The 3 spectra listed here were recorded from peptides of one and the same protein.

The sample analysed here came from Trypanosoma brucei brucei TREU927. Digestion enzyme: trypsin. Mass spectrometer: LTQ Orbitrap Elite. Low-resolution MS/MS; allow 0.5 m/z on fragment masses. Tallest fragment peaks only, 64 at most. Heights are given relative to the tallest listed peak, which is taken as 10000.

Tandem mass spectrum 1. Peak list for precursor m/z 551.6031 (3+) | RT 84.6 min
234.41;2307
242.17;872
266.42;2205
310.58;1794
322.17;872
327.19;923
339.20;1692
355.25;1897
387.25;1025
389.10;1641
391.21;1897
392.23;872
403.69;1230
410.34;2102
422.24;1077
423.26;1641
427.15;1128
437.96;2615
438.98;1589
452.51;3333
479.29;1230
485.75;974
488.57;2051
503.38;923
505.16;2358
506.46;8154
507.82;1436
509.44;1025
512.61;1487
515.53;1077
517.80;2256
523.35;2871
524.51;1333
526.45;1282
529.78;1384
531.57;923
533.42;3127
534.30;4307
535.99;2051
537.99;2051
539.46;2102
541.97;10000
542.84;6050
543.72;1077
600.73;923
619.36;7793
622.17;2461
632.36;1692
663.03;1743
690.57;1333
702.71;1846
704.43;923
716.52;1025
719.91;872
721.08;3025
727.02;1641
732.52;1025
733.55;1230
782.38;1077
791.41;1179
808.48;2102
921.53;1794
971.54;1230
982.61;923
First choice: DWNSFASLLLDSER
Confidence: very high
Other candidates: none in contention
Labelled peaks: y3+ at 391.21; y4+ at 506.46; y5+ at 619.36; y6+ at 732.52; y7++ at 423.26; b4+ at 503.38; b7+ at 808.48; b8+ at 921.53; b9++ at 517.80; b8-H2O++ at 452.51

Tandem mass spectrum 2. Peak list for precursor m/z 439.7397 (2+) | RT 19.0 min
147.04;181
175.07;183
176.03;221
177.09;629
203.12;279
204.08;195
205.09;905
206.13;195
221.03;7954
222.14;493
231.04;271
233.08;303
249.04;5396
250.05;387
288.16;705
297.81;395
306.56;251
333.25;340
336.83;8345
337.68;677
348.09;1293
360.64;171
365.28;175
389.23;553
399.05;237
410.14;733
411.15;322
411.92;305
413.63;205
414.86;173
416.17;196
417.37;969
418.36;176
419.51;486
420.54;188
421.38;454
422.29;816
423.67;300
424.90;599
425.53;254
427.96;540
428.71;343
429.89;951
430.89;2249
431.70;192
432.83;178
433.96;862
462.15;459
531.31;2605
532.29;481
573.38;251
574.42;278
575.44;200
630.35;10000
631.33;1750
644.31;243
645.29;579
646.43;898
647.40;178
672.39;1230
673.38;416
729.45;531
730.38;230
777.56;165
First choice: TFVNELR
Confidence: very high
Other candidates: none in contention
Labelled peaks: y2+ at 288.16; y3+ at 417.37; y4+ at 531.31; y5+ at 630.35; b2+ at 249.04; b3+ at 348.09; b4+ at 462.15; b2-H2O+ at 231.04; b5-H2O+ at 573.38; a2+ at 221.03; precursor-H2O++ at 430.89; y3+ M+1 at 418.36; y4+ M+1 at 532.29; y5+ M+1 at 631.33

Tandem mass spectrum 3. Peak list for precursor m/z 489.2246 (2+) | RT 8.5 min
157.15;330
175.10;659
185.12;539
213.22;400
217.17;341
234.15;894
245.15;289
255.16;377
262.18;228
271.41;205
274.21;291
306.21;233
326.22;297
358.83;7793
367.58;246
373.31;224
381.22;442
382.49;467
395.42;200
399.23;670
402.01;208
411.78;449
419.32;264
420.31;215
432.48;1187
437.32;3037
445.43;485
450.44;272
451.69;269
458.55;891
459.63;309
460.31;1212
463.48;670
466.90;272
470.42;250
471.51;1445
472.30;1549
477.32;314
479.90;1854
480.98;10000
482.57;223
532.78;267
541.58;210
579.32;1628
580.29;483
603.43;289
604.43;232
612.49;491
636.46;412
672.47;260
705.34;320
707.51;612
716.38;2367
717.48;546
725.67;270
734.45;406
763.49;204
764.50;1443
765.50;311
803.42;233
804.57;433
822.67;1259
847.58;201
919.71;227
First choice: NFHC[Carbamidomethyl]IMR
Confidence: very high
Other candidates: none in contention
Labelled peaks: y1+ at 175.10; y2+ at 306.21; y3+ at 419.32; y4+ at 579.32; y5+ at 716.38; y5++ at 358.83; y6++ at 432.48; b2+ at 262.18; b3+ at 399.23; b5+ at 672.47; b6+ at 803.42; y1-H2O+ at 157.15; b2-NH3+ at 245.15; b3-H2O+ at 381.22; a2+ at 234.15; y4+ M+1 at 580.29; y5+ M+1 at 717.48

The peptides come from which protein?
Uncharacterized protein (30M24.350, Q586Q0).

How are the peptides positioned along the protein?
NFHCIMR (199-205), DWNSFASLLLDSER (551-564), TFVNELR (602-608).

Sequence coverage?
Coverage = 28/656 residues = 4%.